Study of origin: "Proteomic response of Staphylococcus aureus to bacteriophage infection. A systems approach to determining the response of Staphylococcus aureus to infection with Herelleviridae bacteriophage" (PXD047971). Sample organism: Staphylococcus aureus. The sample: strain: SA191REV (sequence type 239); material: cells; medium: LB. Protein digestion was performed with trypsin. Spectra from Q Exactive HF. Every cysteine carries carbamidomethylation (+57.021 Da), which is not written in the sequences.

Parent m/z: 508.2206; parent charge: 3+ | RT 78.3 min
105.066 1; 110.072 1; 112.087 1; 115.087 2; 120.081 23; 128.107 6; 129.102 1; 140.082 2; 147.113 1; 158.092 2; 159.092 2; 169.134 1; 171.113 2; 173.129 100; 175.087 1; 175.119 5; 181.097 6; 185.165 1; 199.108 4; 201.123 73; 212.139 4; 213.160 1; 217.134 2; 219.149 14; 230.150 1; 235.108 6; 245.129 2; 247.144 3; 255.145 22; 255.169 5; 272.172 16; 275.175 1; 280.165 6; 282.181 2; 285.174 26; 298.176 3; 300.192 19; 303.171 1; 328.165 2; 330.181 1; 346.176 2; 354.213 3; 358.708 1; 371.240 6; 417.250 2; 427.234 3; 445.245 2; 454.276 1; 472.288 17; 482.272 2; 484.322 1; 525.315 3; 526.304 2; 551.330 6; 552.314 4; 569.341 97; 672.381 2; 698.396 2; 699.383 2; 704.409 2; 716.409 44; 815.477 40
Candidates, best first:
1) DFLMNHDEGMWK: uncertain
Measured neutral mass: 1521.640 Da
Explained peaks:
105.066 1 <none>; 110.072 1 <Imm-H>; 112.087 1 <none>; 115.087 2 <none>; 120.081 23 <Imm-F>; 128.107 6 <none>; 129.102 1 <y1-H2O>; 140.082 2 <none>; 147.113 1 <y1>; 158.092 2 <none>; 159.092 2 <Imm-W>; 169.134 1 <none>; 171.113 2 <none>; 173.129 100 <none>; 175.087 1 <none>; 175.119 5 <none>; 181.097 6 <none>; 185.165 1 <none>; 199.108 4 <none>; 201.123 73 <none>; 212.139 4 <none>; 213.160 1 <none>; 217.134 2 <none>; 219.149 14 <none>; 230.150 1 <none>; 235.108 6 <a2>; 245.129 2 <none>; 247.144 3 <none>; 255.145 22 <none>; 255.169 5 <none>; 272.172 16 <none>; 275.175 1 <none>; 280.165 6 <none>; 282.181 2 <none>; 285.174 26 <none>; 298.176 3 <none>; 300.192 19 <none>; 303.171 1 <none>; 328.165 2 <none>; 330.181 1 <none>; 346.176 2 <none>; 354.213 3 <none>; 358.708 1 <none>; 371.240 6 <none>; 417.250 2 <none>; 427.234 3 <none>; 445.245 2 <none>; 454.276 1 <none>; 472.288 17 <none>; 482.272 2 <none>; 484.322 1 <none>; 525.315 3 <none>; 526.304 2 <none>; 551.330 6 <none>; 552.314 4 <none>; 569.341 97 <none>; 672.381 2 <none>; 698.396 2 <none>; 699.383 2 <none>; 704.409 2 <none>; 716.409 44 <none>; 815.477 40 <none>
Probably co-isolated: SIVFPTVPR, 2+, precursor 508.30. Ions: y1 175.119, b2 201.123, y2 272.172, b3 300.192, y3 371.240, y4 472.288, y5 569.341, y6 716.409, y7 815.477